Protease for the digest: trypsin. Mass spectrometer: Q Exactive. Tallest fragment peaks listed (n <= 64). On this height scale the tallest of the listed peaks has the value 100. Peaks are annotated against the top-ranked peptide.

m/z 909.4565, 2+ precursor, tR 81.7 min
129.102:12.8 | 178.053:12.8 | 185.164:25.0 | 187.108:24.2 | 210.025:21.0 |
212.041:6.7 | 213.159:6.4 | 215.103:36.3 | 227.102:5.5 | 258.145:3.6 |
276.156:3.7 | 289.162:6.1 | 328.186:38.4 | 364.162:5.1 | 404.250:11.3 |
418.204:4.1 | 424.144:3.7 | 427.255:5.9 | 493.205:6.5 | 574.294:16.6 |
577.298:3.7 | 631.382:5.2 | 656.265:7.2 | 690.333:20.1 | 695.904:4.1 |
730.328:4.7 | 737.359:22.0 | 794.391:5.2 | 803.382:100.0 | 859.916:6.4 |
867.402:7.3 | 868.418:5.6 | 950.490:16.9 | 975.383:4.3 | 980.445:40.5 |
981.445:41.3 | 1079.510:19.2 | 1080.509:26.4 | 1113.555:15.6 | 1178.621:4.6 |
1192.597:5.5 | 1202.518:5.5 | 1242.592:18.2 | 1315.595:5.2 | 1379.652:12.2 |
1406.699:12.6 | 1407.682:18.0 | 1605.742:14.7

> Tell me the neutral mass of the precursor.
1816.898 Da, where the mass equals 2 times (m/z − 1.00728).

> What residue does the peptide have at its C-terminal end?
Residue: lysine (K).

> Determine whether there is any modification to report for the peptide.
No, there is none to report.

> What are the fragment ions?
276.16 (y2 +EK) | 404.25 (y3 +K) | 631.38 (y5 +QV) | 950.49 (y8 +FGD) | 1113.56 (y9 +Y) | 1242.59 (y10 +E) | 1379.65 (y11 +H) | 690.33 (y11++) | 1605.74 (y13 +PE) | 803.38 (y13++) | 859.92 (y14++ +L) | 213.16 (b2 +VL) | 868.42 (b7) | 1315.60 (b11) | 129.10 (y1-H2O) | 258.15 (y2-H2O) | 185.16 (a2) | 364.16 (internal-PEH) | 493.21 (internal-PEHE) | 656.27 (internal-PEHEY)

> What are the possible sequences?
{"VLPEHEYFGDQVKEK": "99%"}